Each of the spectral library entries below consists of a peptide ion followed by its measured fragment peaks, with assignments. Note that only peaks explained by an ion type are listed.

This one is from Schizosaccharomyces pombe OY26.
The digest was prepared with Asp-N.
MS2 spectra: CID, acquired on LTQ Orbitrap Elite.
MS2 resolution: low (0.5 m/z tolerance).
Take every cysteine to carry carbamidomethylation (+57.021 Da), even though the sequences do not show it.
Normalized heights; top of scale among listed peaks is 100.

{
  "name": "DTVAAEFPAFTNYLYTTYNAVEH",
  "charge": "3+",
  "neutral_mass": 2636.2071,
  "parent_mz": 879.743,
  "peakList": [[1264.64,3,"b12"],[1210.58,5,"y10"],[1150.54,3,"b11"],[1125.93,11,"y19^2"],[1098.40,16,"y9+i"],[1097.32,27,"y9"],[1090.37,13,"y18^2"],[1081.92,12,"y18-NH3^2 or y18-H2O^2"],[1050.20,3,"b10+i"],[1049.35,7,"b10"],[1025.92,38,"y17^2"],[1017.07,13,"y17-H2O^2"],[952.86,100,"y16^2"],[935.49,33,"y8+i"],[934.34,46,"y8"],[843.52,9,"b15-H2O^2"],[834.27,14,"y7+i"],[833.29,27,"y7"],[734.29,24,"b7"],[733.22,11,"y6+i"],[732.24,38,"y6"],[714.49,14,"b13^2"],[570.35,5,"y5+i"],[569.32,25,"y5"],[387.25,7,"b4"]]
}
Confidence: secure, 99%